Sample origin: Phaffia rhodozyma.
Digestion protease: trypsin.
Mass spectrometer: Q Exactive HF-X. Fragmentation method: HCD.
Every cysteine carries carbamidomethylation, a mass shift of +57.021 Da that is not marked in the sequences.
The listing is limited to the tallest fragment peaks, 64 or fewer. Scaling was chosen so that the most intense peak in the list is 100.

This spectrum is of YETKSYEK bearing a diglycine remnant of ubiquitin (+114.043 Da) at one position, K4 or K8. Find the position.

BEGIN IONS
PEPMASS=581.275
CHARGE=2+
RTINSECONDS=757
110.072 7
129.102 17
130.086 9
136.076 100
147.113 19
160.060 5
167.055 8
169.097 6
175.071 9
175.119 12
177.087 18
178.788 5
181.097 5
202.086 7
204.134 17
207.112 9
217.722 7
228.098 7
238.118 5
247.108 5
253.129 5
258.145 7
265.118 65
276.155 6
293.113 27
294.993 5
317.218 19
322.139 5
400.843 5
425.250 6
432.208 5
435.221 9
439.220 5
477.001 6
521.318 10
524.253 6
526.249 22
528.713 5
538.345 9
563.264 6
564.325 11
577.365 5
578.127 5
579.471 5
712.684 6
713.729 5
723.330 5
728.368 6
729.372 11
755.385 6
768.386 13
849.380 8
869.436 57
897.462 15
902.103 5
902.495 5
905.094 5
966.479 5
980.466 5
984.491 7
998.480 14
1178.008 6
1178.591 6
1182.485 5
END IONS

The site is K4: YETK(+114.04)SYEK. Fits K4, not K8: y1 at 147.113, y2 at 276.155 and y4 at 526.249.

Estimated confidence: 0.99
Matched peaks: {"147.113": "y1", "276.155": "y2", "439.220": "y3", "526.249": "y4", "768.386": "y5", "869.436": "y6", "435.221": "y6^2", "998.480": "y7", "293.113": "b2", "723.330": "b5", "129.102": "y1-H2O", "130.086": "y1-NH3", "258.145": "y2-H2O", "980.466": "y7-H2O", "265.118": "a2", "136.076": "immonium Y"}